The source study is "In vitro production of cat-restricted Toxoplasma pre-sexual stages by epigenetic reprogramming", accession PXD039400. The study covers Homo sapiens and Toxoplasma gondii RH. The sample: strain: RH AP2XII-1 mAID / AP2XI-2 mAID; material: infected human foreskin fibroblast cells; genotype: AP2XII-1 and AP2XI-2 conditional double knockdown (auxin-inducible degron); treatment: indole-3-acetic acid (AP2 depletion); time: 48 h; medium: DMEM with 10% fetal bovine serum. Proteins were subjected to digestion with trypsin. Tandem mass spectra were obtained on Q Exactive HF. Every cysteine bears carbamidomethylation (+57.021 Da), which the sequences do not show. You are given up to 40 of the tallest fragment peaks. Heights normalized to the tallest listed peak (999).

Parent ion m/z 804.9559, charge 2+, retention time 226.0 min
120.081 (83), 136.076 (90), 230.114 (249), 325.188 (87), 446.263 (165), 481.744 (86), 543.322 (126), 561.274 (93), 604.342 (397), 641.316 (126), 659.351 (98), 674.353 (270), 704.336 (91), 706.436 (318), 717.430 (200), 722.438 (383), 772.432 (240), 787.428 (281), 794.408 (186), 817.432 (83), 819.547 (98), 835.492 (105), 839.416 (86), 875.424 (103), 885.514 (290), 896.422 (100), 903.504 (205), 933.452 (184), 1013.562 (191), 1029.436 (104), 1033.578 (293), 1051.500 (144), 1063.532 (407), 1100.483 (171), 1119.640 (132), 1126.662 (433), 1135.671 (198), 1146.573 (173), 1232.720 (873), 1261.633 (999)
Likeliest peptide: TQFPTSQFIIVSLK, fairly high
Mods: none
Formula: C76H121N17O21
Error: +3.1 ppm
Taxon: Toxoplasma gondii
Observed mass: 1607.897 Da
Identified fragments:
120.081 imm(F)
230.114 b2
819.547 y7
1135.671 y10
1146.573 b10-NH3
1232.720 y11
Probable second peptide in the scan: NPLTPQIAGPCPTCWLGSVSVR (3+, m/z 804.08): b3 325.188, y6 604.342, y7 717.430, y8 903.504, y9 1063.532, y11 1261.633